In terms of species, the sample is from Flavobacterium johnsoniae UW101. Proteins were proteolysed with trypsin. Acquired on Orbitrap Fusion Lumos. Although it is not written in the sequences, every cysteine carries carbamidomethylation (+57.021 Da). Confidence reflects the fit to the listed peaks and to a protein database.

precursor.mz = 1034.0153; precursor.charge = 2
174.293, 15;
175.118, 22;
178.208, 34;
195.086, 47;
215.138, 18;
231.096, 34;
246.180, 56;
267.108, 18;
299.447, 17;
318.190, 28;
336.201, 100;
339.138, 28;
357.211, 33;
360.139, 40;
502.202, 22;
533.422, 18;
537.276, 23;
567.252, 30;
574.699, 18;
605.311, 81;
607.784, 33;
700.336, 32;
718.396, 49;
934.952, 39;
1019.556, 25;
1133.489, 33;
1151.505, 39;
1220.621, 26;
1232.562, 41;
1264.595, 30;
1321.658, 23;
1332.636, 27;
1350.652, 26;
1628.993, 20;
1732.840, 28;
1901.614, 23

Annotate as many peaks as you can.
246.180 → y2+ +VK
605.311 → y5+ +TEE
718.396 → y6+ +I
1019.556 → y9+ +TTV
1220.621 → y11+ +SN
934.952 → y17++
336.201 → b3+ +VVH
537.276 → b6+ +GGS
700.336 → b7+ +Y
357.211 → y3-H2O+
318.190 → b3-H2O+
1232.562 → b12-H2O+
195.086 → int. HG
215.138 → int. IT
231.096 → int. TE
339.138 → int. HGGS
360.139 → int. TEE

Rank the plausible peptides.
- VVHGGSYFSNTTVITEEVK - confident, 99%

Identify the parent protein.
Acetate kinase (ackA, A5FE24), residues 91 to 109.

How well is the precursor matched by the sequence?
Theoretical m/z = 1034.0233, thus error = -7.7 ppm.